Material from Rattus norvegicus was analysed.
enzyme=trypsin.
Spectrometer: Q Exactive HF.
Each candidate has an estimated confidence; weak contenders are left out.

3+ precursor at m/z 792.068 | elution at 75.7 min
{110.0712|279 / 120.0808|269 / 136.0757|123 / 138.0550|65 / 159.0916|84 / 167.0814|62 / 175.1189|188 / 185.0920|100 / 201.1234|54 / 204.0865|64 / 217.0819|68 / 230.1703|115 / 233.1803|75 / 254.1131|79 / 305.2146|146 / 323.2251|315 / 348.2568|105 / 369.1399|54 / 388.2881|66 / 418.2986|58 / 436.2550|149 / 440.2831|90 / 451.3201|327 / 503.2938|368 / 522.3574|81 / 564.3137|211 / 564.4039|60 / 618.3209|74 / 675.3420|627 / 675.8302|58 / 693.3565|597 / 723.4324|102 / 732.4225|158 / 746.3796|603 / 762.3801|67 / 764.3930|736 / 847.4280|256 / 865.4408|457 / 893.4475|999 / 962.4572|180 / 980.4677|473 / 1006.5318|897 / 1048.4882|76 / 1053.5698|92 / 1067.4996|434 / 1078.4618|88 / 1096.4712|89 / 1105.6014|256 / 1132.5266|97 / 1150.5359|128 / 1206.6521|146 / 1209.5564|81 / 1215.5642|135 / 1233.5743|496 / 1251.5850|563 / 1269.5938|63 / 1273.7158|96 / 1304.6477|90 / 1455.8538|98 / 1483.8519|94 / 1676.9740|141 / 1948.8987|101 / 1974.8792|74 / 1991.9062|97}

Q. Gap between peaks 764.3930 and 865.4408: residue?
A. The step is 101.0478; threonine (T) has residue mass 101.0477 and matches it.

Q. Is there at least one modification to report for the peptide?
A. Yes, as follows: a TMTpro tag on the N-terminus.

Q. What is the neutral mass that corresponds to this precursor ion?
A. Applying (m/z − 1.00728) × 3 yields 2373.182 Da.

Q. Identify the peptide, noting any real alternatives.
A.
1. (tmtpro)-MQEATDSTTVIFAGDTNLR | confident

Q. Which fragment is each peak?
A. 175.1189 (y1) | 503.2938 (y4) | 618.3209 (y5) | 675.3420 (y6) | 746.3796 (y7) | 893.4475 (y8) | 1006.5318 (y9) | 1105.6014 (y10) | 1206.6521 (y11) | 436.2550 (b1) | 564.3137 (b2) | 693.3565 (b3) | 764.3930 (b4) | 865.4408 (b5) | 980.4677 (b6) | 1067.4996 (b7) | 1269.5938 (b9) | 847.4280 (b5-H2O) | 962.4572 (b6-H2O) | 1150.5359 (b8-H2O) | 1251.5850 (b9-H2O) | 201.1234 (internal TV) | 217.0819 (internal TD) | 120.0808 (immonium F) | 305.2146 (tag ion)

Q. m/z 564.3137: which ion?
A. mz=564.3137; ion=b2; description=the first 2 residues (MQ), charge 1+

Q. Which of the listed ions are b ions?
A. b1, b2, b3, b4, b5, b6, b7 and b9.

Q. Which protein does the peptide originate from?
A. Tyrosyl-DNA phosphodiesterase 2 (Tdp2, Q3T1H5), residues 254 to 272; the same sequence is also encoded elsewhere (other genes: 1).

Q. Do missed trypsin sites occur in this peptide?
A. None were missed.